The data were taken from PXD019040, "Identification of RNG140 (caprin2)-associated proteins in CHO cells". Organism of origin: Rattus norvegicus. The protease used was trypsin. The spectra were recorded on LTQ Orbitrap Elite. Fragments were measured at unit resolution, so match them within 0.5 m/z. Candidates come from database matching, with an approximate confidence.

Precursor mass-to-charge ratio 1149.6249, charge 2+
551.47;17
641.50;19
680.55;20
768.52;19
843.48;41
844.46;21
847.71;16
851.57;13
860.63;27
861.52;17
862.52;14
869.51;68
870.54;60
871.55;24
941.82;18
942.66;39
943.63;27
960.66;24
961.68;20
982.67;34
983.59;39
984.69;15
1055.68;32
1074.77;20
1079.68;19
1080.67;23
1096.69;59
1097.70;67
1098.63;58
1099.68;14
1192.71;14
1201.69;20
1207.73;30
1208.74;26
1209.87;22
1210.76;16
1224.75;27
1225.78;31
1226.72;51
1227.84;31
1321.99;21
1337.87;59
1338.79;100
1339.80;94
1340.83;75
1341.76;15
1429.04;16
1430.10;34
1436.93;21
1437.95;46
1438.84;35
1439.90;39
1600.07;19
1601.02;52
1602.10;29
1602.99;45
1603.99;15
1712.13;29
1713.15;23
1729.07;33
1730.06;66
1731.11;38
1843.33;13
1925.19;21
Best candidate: TILQIQ(+0.98)YVLQNLTQEHVQ(+0.98)K (very low) / TILQIQ(+0.98)YVLQN(+0.98)LTQEHVQK (very low) / TILQIQ(+0.98)YVLQNLTQ(+0.98)EHVQK (very low) / TILQIQ(+0.98)YVLQ(+0.98)NLTQEHVQK (very low)
The fragments leave the site open.
Organism: Rattus norvegicus
Precursor neutral mass: 2297.235 Da
Peak identities (best match):
y5: 641.50
y8: 983.59
y9: 1097.70
y10: 1225.78
y11: 1338.79
y12: 1437.95
y13: 1601.02
y14: 1730.06
b8: 960.66
b10: 1201.69
b12: 1429.04
y9-H2O: 1079.68
y9-NH3: 1080.67
y10-H2O: 1207.73
b5-H2O: 551.47
b6-H2O: 680.55
b8-H2O: 942.66
y8 M+1: 984.69
y9 M+1: 1098.63
y11 M+1: 1339.80
y12 M+1: 1438.84
y13 M+1: 1602.10
y14 M+1: 1731.11